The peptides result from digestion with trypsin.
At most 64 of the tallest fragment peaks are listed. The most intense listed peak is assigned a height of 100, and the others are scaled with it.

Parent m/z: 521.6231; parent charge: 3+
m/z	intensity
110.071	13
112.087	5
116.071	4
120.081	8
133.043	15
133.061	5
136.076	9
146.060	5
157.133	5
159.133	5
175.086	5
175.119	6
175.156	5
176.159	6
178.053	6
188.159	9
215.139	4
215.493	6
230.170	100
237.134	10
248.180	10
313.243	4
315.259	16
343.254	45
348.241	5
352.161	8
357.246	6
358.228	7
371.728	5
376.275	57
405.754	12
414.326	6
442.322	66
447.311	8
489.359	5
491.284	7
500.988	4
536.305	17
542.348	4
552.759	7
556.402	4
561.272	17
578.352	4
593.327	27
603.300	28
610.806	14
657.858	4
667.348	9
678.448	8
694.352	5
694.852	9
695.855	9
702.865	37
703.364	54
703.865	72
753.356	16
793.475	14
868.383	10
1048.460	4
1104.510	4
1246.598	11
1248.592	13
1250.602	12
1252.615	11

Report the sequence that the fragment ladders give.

Precursor m/z 521.6231 at 3+ works out to 1561.847 Da neutral mass.

y ions, from the C-terminus, starting at water plus a proton (19.018):
y1 376.275: +357.257 = K(+229.16)
y2 536.305: +160.030 = C(+57.02)
y3 593.327: +57.022 = G
y4 753.356: +160.029 = C(+57.02)
y5 868.383: +115.027 = D
Final y -> MH+: 694.47 = residues not identified by this step

b series (read from the N-terminus; start 1.007, a proton):
b1 343.254: +342.247 = L/I with the terminal +229.16
b2 442.322: +99.068 = V

Between the cleavages of b 442.322 and y 868.383, by the precursor mass: 253.16 = perhaps P + R (order unknown)

So far the sequence reads (tmt)-LV<gap 253.16>DC(cam)GC(cam)K(tmt), with masses in place of the unread parts. Each L may be isoleucine.

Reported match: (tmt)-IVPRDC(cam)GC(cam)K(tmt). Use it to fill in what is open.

253.16 Da is PR, whose residues add up to 253.154.
The peptide's calculated mass is 1561.847 Da.

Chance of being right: 0.99
Peak assignments:
* 112.087 = Imm-R-17
* 133.043 = Imm-C(cam)
* 230.170 = whole tag
* 315.259 = a1
* 343.254 = b1
* 348.241 = b4^2
* 376.275 = y1
* 405.754 = b5^2
* 414.326 = a2
* 442.322 = b2
* 536.305 = y2
* 552.759 = y7-17^2
* 561.272 = y7^2
* 593.327 = y3
* 610.806 = y8^2
* 678.448 = b4-17
* 753.356 = y4
* 793.475 = b5-17
* 868.383 = y5
* 1104.510 = y7-17